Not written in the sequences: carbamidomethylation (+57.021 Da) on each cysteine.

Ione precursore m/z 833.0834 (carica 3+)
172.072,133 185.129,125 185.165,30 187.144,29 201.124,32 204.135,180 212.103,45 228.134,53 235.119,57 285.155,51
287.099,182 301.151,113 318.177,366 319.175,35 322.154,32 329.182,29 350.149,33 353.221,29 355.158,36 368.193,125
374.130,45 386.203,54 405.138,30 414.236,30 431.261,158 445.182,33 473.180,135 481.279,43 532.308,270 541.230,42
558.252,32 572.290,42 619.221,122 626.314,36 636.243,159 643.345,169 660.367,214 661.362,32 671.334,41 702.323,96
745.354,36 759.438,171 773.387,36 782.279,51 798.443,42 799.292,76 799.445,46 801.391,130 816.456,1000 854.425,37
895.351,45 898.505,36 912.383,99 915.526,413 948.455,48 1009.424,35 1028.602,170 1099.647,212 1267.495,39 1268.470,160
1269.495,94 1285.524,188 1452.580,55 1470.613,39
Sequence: NGDWYYLNSDGIALVGVQTINGK
Certainty: 99%
Calculated monoisotopic mass: 2496.2285 Da
Precursor error: -0.1 ppm
Cleavages seen: 16 of 22
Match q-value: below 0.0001
Observed mass: 2496.228 Da
Matched peaks:
172.072,133(b2) 185.129,125(internal-IA) 185.165,30(none) 187.144,29(none) 201.124,32(none) 204.135,180(y2) 212.103,45(none) 228.134,53(internal-LN) 235.119,57(none) 285.155,51(internal-GVQ)
287.099,182(b3) 301.151,113(y3-17) 318.177,366(y3) 319.175,35(none) 322.154,32(internal-WY-28) 329.182,29(internal-VQT) 350.149,33(internal-WY) 353.221,29(none) 355.158,36(none) 368.193,125(none)
374.130,45(internal-NSDG) 386.203,54(internal-GVQT) 405.138,30(none) 414.236,30(y4-17) 431.261,158(y4) 445.182,33(a4) 473.180,135(b4) 481.279,43(none) 532.308,270(y5) 541.230,42(none)
558.252,32(none) 572.290,42(none) 619.221,122(b5-17) 626.314,36(none) 636.243,159(b5) 643.345,169(y6-17) 660.367,214(y6) 661.362,32(none) 671.334,41(none) 702.323,96(none)
745.354,36(none) 759.438,171(y7) 773.387,36(none) 782.279,51(b6-17) 798.443,42(y8-18) 799.292,76(none) 799.445,46(none) 801.391,130(none) 816.456,1000(y8) 854.425,37(none)
895.351,45(none) 898.505,36(y9-17) 912.383,99(b7) 915.526,413(y9) 948.455,48(none) 1009.424,35(none) 1028.602,170(y10) 1099.647,212(y11) 1267.495,39(b11-18) 1268.470,160(none)
1269.495,94(none) 1285.524,188(b11) 1452.580,55(none) 1470.613,39(none)

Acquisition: Species of origin: Streptococcus mutans serotype C. Sample details: material: cytoplasmic membrane; medium: Terleckyj defined medium; genotype: srtA deletion. enzyme=trypsin. MS instrument: Q Exactive HF.